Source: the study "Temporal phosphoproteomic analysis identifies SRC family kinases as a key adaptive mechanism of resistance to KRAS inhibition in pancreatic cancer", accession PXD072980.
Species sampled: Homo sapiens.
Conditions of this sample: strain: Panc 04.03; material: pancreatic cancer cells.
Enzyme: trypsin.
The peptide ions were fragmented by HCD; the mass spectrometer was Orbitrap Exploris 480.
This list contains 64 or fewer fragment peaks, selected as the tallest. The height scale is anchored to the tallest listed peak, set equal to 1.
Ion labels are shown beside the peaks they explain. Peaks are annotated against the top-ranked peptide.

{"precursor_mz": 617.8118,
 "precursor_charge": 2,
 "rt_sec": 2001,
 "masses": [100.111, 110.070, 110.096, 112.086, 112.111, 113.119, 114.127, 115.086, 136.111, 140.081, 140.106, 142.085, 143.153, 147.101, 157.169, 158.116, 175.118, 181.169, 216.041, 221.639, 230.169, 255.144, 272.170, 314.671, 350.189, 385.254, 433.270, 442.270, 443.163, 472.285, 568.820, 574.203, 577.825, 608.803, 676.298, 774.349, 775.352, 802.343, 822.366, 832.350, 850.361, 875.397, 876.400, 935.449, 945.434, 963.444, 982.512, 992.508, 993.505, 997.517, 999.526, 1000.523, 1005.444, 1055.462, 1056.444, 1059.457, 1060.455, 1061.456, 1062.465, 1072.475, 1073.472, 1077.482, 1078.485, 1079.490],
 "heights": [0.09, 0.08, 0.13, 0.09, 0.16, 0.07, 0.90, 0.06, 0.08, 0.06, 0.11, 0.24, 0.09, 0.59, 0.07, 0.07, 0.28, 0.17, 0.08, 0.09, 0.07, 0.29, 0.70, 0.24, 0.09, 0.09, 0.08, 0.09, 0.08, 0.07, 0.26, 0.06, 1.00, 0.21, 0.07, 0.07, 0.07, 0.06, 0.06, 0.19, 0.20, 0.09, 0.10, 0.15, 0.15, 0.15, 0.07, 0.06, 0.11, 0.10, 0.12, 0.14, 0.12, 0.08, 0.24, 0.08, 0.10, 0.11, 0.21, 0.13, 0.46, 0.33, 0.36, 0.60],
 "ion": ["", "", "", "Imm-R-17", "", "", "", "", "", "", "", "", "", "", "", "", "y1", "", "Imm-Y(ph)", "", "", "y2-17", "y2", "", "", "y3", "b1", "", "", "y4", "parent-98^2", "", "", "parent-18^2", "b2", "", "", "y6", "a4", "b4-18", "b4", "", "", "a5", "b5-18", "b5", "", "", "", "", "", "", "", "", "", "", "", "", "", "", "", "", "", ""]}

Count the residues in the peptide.
Its length is 7 residues.

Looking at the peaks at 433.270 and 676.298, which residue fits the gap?
The separation is 243.028, consistent with tyrosine (Y) with phosphorylation at residue mass 243.030.

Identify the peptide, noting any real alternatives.
1. (+304.21)-QY(+79.97)SSLPR, 99%

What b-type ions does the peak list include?
b1, b2, b4 and b5.